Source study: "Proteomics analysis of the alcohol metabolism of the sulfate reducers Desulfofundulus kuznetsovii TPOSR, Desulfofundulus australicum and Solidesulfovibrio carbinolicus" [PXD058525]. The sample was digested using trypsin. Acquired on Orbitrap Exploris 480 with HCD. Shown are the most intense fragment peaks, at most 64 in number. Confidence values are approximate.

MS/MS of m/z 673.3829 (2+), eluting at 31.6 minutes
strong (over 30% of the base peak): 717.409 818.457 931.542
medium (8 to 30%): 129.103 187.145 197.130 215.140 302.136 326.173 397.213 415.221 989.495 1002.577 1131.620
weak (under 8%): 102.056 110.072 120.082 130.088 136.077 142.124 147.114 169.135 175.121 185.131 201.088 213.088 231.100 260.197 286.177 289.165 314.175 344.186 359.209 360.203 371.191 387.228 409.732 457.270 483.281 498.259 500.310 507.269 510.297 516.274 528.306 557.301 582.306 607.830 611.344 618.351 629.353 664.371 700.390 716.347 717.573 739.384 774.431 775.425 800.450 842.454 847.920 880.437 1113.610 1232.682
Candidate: LTEALTPLFAGGR [99%]
Formula: C61H100N16O18; Share of listed intensity explained: 82%; Bonds covered: 10 of 12
Identified fragments: 175.12 y1, 289.17 y3, 360.20 y4, 507.27 y5, 717.41 y7, 359.21 y7++, 818.46 y8, 409.73 y8++, 931.54 y9, 1002.58 y10, 1131.62 y11, 1232.68 y12, 215.14 b2, 344.19 b3, 415.22 b4, 528.31 b5, 629.35 b6, 700.39 y7-NH3, 800.45 y8-H2O, 457.27 y9-H2O++, 1113.61 y11-H2O, 557.30 y11-H2O++, 607.83 y12-H2O++, 197.13 b2-H2O, 326.17 b3-H2O, 397.21 b4-H2O, 510.30 b5-H2O, 611.34 b6-H2O, 187.15 a2, 387.23 a4, 500.31 a5, 664.37 p-H2O++, 185.13 AL internal, 201.09 EA internal, 213.09 TE-H2O internal, 231.10 TE internal, 286.18 ALT internal, 302.14 TEA internal, 314.18 EAL internal, 102.06 imm(E), 120.08 imm(F)